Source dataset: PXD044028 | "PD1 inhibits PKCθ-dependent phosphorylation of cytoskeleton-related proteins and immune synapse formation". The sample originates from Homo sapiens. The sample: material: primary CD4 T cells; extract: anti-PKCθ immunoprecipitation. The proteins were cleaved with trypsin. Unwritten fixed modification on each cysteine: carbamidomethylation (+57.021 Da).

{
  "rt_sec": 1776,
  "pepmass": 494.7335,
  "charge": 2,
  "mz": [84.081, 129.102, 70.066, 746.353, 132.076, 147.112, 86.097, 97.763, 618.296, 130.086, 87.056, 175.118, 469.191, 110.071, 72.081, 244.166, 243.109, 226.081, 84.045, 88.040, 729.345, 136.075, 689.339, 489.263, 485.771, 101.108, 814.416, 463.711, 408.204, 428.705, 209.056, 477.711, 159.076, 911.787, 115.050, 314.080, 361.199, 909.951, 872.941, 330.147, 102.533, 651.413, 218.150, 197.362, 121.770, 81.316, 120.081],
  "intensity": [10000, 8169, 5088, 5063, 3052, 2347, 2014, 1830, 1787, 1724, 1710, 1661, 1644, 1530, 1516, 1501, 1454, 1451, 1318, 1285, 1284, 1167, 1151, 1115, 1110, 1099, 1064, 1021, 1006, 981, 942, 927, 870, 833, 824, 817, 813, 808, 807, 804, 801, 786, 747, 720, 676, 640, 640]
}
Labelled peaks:
- y1 +R, 175.118
- y2 +W, 361.199
- y3 +Q, 489.263
- y4 +E, 618.296
- y5 +A, 689.339
- y6 +G, 746.353
- b2 +NQ, 243.109
- y6-NH3, 729.345
- y7-H2O++, 428.705
- b2-NH3, 226.081
- a1, 87.056
- imm. E-H2O, 84.045
Match: NQGAEQWR, confident
PTMs: none | Precursor error: +0.2 ppm | Explained intensity: 25% | Bond coverage: 6 of 7 | Protein match: Nck-associated protein 1-like (NCKAP1L, P55160) | Position in protein: 216-223 | Observed mass: 987.452 Da